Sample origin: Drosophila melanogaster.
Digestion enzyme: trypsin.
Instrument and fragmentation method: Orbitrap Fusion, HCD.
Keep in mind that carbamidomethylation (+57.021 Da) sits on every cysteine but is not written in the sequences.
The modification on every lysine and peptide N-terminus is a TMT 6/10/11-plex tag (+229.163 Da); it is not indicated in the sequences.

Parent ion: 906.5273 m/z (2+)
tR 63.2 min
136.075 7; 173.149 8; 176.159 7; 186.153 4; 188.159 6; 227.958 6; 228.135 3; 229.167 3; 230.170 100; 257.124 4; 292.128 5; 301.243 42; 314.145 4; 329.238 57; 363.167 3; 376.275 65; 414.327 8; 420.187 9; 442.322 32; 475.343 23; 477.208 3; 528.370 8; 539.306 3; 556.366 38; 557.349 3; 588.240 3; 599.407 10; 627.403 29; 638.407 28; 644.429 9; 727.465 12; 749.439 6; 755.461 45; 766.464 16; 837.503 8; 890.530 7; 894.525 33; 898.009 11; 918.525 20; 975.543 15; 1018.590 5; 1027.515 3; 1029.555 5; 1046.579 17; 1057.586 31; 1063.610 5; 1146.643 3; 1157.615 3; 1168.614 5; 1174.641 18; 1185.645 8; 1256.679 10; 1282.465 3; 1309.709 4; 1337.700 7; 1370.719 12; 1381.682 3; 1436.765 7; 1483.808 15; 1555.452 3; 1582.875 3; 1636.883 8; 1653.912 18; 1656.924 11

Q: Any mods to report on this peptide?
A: No, none.

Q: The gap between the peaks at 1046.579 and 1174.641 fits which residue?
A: The observed gap, 128.062, agrees with the residue mass of glutamine (Q), 128.059.

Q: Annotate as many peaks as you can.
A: [(376.275, "y1"), (475.343, "y2"), (638.407, "y3"), (766.464, "y4"), (837.503, "y5"), (894.525, "y6"), (1057.586, "y7"), (1185.645, "y8"), (1256.679, "y9"), (1370.719, "y10"), (1483.808, "y11"), (329.238, "b1"), (442.322, "b2"), (556.366, "b3"), (627.403, "b4"), (755.461, "b5"), (918.525, "b6"), (975.543, "b7"), (1046.579, "b8"), (1174.641, "b9"), (1337.700, "b10"), (1436.765, "b11"), (749.439, "y4-NH3"), (1168.614, "y8-NH3"), (1029.555, "b8-NH3"), (1157.615, "b9-NH3"), (301.243, "a1"), (414.327, "a2"), (528.370, "a3"), (599.407, "a4"), (727.465, "a5"), (890.530, "a6"), (1018.590, "a8"), (1146.643, "a9"), (1309.709, "a10"), (898.009, "parent-NH3²⁺"), (228.135, "internal-LN"), (257.124, "internal-GAQ"), (292.128, "internal-QY"), (314.145, "internal-NAQ"), (363.167, "internal-AQY"), (420.187, "internal-AQYG"), (477.208, "internal-NAQY"), (136.075, "Imm-Y"), (230.170, "cleaved tag")]

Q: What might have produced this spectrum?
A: VLNAQYGAQYVK
Estimated probability: 0.99

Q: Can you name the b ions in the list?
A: b1, b2, b3, b4, b5, b6, b7, b8, b9, b10 and b11.